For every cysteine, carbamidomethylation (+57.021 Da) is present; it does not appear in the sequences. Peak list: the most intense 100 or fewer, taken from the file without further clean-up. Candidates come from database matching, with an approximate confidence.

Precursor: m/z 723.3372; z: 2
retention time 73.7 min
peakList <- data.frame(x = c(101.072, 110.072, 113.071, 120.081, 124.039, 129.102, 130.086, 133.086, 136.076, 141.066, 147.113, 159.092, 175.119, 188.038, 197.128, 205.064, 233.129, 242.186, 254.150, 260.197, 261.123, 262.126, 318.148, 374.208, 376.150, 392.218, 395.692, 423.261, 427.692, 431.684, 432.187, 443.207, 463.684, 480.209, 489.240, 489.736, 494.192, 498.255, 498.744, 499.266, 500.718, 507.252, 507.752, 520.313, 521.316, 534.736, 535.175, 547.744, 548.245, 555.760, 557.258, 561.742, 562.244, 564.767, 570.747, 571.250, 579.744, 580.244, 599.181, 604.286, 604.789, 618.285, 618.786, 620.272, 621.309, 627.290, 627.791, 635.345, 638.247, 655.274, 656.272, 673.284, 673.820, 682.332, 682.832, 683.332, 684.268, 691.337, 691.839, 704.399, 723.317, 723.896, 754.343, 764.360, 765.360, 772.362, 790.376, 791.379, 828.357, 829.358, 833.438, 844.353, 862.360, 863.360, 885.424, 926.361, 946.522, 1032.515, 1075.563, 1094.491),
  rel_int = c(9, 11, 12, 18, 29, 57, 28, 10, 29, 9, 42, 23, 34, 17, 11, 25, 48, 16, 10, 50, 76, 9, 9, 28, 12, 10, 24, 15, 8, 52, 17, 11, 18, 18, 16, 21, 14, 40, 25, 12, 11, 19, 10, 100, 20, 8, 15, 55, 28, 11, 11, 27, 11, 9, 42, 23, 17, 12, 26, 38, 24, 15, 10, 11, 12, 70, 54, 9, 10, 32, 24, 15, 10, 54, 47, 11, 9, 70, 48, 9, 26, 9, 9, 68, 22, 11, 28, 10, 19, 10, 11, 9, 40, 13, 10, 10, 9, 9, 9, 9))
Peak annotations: 101.07 imm Q | 129.10 y1-H2O | 130.09 y1-NH3 | 136.08 imm Y | 141.07 b2-CH4SO | 147.11 y1 | 205.06 b2 | 242.19 y2-H2O | 254.15 b3-CH4SO | 260.20 y2 | 318.15 b3 | 374.21 internal PYL | 423.26 y3 | 494.19 internal QIVD(+37.95) | 498.74 y8-NH3++ | 507.25 y8++ | 507.75 y8++ 13C | 520.31 y4 | 521.32 y4 13C | 555.76 y9-H2O++ | 564.77 y9++ | 621.31 y10++ | 655.27 y5-H2O | 656.27 y5-H2O 13C | 673.28 y5 | 691.34 prec-CH4SO++ | 691.84 prec-CH4SO++ 13C | 754.34 y6-H2O | 772.36 y6 | 862.36 b8-CH4SO | 863.36 b8-CH4SO 13C | 926.36 b8
Rank 1: GM(+15.99)LDQIVDPYLK + a calcium ion in place of two protons (+37.947 Da) (site open)
Probability correct: 0.90

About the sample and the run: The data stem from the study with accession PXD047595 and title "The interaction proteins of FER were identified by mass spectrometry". Sample organism: Arabidopsis thaliana. Recorded for this sample: genotype: FER-GFP transgenic; treatment: FER-GFP pull-down. Digestion protease: trypsin. The measurements used Q Exactive Plus as the mass spectrometer and HCD for fragmentation.